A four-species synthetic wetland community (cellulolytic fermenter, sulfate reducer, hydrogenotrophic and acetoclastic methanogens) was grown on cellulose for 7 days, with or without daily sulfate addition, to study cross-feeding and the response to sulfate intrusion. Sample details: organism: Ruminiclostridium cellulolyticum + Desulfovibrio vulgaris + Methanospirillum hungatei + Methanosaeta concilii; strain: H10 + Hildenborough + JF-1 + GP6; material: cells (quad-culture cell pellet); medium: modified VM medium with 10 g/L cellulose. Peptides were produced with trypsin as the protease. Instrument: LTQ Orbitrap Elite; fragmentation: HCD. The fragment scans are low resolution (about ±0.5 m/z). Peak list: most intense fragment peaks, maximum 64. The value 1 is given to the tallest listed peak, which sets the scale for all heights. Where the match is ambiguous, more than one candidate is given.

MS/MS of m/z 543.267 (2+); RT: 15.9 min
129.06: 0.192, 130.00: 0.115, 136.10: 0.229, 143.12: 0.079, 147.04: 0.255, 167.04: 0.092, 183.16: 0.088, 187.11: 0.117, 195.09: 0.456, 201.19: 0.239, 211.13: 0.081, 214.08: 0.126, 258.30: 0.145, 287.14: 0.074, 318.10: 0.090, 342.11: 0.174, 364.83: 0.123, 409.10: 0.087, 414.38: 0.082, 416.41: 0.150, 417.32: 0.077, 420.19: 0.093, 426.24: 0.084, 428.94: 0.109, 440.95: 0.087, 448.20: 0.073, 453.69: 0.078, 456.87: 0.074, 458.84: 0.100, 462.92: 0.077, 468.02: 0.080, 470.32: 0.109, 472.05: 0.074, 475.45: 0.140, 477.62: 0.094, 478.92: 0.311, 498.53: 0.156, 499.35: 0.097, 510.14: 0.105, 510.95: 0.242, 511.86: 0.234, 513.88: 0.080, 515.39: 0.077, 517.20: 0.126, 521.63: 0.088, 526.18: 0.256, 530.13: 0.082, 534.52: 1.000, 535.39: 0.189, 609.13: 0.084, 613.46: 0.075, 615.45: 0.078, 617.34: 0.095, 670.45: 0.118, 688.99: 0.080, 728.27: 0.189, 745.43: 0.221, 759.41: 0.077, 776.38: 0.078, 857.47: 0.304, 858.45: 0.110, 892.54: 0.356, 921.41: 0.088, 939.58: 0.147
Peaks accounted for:
147.04,y1 +K
613.46,y4 +RFY
728.27,y5 +D
364.83,y5^2
857.47,y6 +E
478.92,y7^2 +V
776.38,b6
129.06,y1-H2O
211.13,b2-H2O
759.41,b6-NH3
921.41,b7-H2O
201.19,a2
939.58,b7 or y7-NH3
534.52,precursor-H2O^2
136.10,imm(Y)
858.45,y6 M+1
Match: EVEDRFYK
Reliability: almost certain
Lower-ranked matches: none in contention
Elemental formula: C49H72N12O16 | Theoretical neutral mass: 1084.5189 Da | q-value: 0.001 | Protein: Phosphoglucomutase (Ccel_1417, B8I1H3) | Organism: Ruminiclostridium cellulolyticum | Precursor neutral mass: 1084.519 Da | Stretches of unproven order: R5-F6